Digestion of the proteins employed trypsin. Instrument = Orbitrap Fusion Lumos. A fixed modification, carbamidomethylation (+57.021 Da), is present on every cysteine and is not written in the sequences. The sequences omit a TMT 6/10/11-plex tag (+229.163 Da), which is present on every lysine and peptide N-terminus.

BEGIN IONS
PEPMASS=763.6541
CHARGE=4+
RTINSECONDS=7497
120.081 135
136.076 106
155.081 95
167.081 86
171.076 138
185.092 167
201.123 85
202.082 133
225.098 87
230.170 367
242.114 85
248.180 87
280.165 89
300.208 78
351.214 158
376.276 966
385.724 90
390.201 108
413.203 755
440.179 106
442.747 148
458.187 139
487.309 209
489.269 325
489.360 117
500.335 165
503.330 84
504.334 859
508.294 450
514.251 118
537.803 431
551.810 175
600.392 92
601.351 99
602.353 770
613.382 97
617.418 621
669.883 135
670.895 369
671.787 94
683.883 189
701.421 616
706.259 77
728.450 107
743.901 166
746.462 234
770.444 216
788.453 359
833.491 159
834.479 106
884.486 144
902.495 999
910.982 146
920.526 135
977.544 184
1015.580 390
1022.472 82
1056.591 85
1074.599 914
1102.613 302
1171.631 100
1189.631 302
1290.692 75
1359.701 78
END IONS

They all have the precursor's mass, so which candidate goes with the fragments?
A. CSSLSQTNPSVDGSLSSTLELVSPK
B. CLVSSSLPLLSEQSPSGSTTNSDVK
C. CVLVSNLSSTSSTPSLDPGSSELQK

Answer: C
b and y ions with a match: 2 for A, 3 for B and 19 for C.

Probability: 99%
Marked peaks: 155.081 is internal PG; 167.081 is internal PS-18; 185.092 is internal PS; 201.123 is internal LS; 202.082 is internal SN; 230.170 is cleaved tag; 242.114 is internal PGS; 376.276 is y1; 390.201 is b1; 413.203 is internal PSLD; 458.187 is internal PGSSE; 487.309 is y2-17; 489.269 is b2; 504.334 is y2; 537.803 is y8(2+); 600.392 is y3-17; 602.353 is b3; 617.418 is y3; 701.421 is b4; 728.450 is y4-18; 743.901 is y12(2+); 746.462 is y4; 770.444 is b5-18; 788.453 is b5; 833.491 is y5; 884.486 is b6-18; 902.495 is b6; 920.526 is y6; 977.544 is y7; 1015.580 is b7; 1056.591 is y8-18; 1074.599 is y8; 1102.613 is b8; 1171.631 is b9-18; 1290.692 is b10; 1359.701 is b11-18